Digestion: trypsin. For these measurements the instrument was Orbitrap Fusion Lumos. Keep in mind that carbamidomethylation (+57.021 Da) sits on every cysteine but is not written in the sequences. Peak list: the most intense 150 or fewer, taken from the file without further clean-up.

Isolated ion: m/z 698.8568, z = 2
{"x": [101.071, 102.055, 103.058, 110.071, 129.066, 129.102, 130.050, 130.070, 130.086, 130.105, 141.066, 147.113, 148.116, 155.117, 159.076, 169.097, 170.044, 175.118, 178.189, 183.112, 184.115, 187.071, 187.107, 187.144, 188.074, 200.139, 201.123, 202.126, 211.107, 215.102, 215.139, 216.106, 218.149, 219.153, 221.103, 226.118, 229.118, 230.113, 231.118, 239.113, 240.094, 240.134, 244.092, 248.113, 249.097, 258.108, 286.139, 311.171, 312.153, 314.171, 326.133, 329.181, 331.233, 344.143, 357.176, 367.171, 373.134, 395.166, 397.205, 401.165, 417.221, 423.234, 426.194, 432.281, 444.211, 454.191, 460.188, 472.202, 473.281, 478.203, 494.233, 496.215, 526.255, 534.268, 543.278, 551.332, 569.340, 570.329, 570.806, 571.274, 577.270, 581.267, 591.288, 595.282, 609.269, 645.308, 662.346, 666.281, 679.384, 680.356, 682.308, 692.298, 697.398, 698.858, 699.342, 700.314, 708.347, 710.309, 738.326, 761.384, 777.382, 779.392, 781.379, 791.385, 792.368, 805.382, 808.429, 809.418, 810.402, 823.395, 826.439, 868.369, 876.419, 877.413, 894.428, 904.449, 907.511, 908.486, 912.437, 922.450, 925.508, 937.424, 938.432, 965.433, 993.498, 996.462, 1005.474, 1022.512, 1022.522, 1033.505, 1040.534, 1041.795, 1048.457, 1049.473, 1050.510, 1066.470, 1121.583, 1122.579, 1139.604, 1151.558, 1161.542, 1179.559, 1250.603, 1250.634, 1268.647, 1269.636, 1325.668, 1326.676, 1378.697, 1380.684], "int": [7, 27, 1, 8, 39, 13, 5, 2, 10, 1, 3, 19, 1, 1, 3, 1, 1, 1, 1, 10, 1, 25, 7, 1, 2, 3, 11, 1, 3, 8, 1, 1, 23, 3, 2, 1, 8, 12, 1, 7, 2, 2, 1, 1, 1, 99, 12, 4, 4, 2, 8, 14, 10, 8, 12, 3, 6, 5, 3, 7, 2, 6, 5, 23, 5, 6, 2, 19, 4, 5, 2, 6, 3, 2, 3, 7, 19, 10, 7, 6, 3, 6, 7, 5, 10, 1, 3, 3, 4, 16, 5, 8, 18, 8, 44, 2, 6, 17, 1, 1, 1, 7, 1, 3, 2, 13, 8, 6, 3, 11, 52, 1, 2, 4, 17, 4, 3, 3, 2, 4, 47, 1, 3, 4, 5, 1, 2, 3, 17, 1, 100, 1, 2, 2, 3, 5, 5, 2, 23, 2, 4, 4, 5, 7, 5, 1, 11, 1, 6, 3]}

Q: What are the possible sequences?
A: AGEVDVEQHTLAK
Assignment confidence: 0.99

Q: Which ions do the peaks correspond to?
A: 1040.534 (y9), 258.108 (b3), 826.439 (y7), 925.508 (y8), 129.066 (b2), 102.055 (immonium E), 187.071 (int GE), 1139.604 (y10), 218.149 (y2), 432.281 (y4), 569.340 (y5), 472.202 (b5), 147.113 (y1), 1022.522 (y9-H2O), 329.181 (a4), 129.102 (y1-H2O), 230.113 (a3), 286.139 (int GEV), 357.176 (b4), 1325.668 (y12), 201.123 (y2-NH3), 130.086 (y1-NH3), 331.233 (y3), 215.102 (int VD), 698.858 (p^2+), 326.133 (int EVD-H2O), 344.143 (int EVD), 110.071 (immonium H), 808.429 (y7-H2O), 229.118 (int EV), 187.107 (int VD-CO), 401.165 (int GEVD), 101.071 (a2), 551.332 (y5-H2O), 1250.634 (y11-H2O), 239.113 (int HT), 454.191 (b5-H2O), 423.234 (int HTLA), 496.215 (int EQHT), 571.274 (b6), 809.418 (y7-NH3), 1066.470 (b10), 444.211 (a5), 1121.583 (y10-H2O), 395.166 (int EQH), 682.308 (b7-H2O), 1268.647 (y11), 1250.603 (b12), 679.384 (y6-H2O), 965.433 (b9), 1179.559 (b11), 1161.542 (b11-H2O), 159.076 (int GE-CO), 908.486 (y8-NH3), 211.107 (int EV-H2O), 200.139 (y2-H2O), 219.153 (y2 13C), 367.171 (int QHT), 543.278 (a6), 314.171 (int VDV), 130.070 (b2 13C), 188.074 (int GE 13C), 240.094 (b3-H2O), 221.103 (int HT-H2O), 494.233 (int VEQH), 1122.579 (y10-H2O 13C), 202.126 (y2-NH3 13C), 103.058 (immonium E 13C), 216.106 (int VD 13C), 215.139 (int TL), 231.118 (a3 13C), 187.144 (int TL-CO), 148.116 (y1 13C), 1326.676 (y12 13C)

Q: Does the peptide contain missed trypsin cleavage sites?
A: No site was missed.